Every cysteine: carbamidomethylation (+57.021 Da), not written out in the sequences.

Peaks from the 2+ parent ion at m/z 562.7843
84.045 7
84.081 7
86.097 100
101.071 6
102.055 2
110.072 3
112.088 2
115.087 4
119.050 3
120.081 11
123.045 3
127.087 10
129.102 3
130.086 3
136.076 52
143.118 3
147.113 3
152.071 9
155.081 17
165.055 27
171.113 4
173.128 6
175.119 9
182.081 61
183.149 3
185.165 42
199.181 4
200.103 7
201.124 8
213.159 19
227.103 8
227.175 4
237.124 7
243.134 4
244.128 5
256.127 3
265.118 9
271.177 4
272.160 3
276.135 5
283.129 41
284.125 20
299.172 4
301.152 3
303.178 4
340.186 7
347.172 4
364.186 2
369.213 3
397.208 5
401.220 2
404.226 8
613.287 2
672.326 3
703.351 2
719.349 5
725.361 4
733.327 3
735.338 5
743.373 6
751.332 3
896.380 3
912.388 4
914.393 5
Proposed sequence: GPELFGAAVTY (prob. 99%)
Modifications: none
Molecular formula: C53H77N11O16
Calculated monoisotopic mass: 1123.5550 Da
Explained intensity: 65%
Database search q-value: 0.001
Stretches of unproven order: G1-P2, F5-A8
Peak identities: 182.081 y1 | 283.129 y2 | 155.081 b2 | 284.125 b3 | 397.208 b4 | 743.373 b8 | 265.118 y2-18 | 364.186 y3-18 | 725.361 b8-18 | 127.087 a2 | 256.127 a3 | 369.213 a4 | 143.118 int. AV-28 | 171.113 int. AV | 173.128 int. VT-28 | 200.103 int. GAA | 201.124 int. VT | 227.103 int. PE | 243.134 int. EL | 272.160 int. AVT | 276.135 int. FGA | 299.172 int. GAAV | 340.186 int. PEL | 347.172 int. FGAA | 84.045 Imm-E-18 | 86.097 Imm-L/I | 102.055 Imm-E | 120.081 Imm-F | 136.076 Imm-Y

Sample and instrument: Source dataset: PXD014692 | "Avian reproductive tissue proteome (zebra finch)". Derived from Taeniopygia guttata. Recorded for this sample: run type: fraction series; extract: RIPA buffer protein extract, SDS-PAGE in-gel tryptic digest. Proteins were proteolysed with trypsin. Acquisition details: instrument Q Exactive, fragmentation HCD.